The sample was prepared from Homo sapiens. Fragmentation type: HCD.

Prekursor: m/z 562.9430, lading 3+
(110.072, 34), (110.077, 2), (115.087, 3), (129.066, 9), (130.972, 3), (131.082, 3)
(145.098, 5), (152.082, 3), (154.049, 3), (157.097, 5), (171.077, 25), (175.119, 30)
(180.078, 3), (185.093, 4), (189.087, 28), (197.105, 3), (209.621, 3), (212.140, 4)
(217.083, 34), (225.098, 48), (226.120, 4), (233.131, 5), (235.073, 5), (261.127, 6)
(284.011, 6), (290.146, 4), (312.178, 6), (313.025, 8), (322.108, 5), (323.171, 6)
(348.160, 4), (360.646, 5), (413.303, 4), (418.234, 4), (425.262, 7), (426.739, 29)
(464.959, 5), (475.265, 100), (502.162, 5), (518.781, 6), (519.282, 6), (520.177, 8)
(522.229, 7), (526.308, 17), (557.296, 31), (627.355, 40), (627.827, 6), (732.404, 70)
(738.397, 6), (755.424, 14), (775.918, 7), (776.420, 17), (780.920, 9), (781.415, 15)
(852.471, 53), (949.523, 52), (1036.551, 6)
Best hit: TDSSM[+15.9949]LSPPQTTLHR (prob. 0.99)
Calculated monoisotopic mass: 1685.8043 Da | Intensity explained: 62% | Bonds covered: 10 of 14 | Species: Homo sapiens | Neutral mass: 1685.807 Da | Order not shown by the fragments: T1-D2, S3-L6
Annotated peaks: 110.072 immonium H | 157.097 internal SP-CO | 175.119 y1 | 185.093 internal SP | 189.087 a2 | 217.083 b2 | 226.120 internal PQ | 233.131 internal M[+15.9949]L-CO | 235.073 internal SM[+15.9949] | 261.127 internal M[+15.9949]L | 312.178 y2 | 322.108 internal SSM[+15.9949] | 323.171 internal PPQ | 348.160 internal SM[+15.9949]L | 425.262 y3 | 426.739 y7 2+ | 475.265 y8 2+ | 518.781 y9 2+ | 519.282 y9 2+ M+1 | 520.177 b5-H2O | 526.308 y4 | 627.355 y5 | 738.397 y6-NH3 | 755.424 y6 | 852.471 y7 | 949.523 y8 | 1036.551 y9